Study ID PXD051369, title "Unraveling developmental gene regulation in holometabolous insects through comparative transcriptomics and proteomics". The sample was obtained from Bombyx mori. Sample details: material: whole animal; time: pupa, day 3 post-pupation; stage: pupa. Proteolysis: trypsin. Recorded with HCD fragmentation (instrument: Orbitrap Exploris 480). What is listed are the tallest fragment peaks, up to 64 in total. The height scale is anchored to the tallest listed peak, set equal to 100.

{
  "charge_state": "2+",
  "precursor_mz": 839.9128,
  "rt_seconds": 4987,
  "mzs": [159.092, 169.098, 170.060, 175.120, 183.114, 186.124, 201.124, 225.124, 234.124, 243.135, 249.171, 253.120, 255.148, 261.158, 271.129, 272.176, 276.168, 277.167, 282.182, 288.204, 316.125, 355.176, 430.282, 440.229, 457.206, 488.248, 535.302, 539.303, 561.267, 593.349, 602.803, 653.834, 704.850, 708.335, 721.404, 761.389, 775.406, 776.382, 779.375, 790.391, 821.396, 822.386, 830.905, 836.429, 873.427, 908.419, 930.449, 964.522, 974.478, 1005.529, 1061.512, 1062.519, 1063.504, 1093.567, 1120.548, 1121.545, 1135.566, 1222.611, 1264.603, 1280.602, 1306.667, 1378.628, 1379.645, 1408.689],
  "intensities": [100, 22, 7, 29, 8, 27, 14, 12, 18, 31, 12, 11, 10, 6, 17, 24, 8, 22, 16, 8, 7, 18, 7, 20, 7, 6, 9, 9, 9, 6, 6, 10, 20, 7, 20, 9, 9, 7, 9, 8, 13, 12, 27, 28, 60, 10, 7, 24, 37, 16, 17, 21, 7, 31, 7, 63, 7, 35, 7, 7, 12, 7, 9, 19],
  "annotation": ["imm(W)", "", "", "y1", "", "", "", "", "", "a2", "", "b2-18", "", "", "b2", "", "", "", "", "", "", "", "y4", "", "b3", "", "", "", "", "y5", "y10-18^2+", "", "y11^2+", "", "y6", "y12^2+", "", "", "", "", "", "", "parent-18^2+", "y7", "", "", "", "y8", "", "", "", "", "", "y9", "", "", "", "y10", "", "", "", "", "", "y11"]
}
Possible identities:
1) [+42.0106]-DLWEEKDQYGVVR	0.80
Observed mass: 1677.811 Da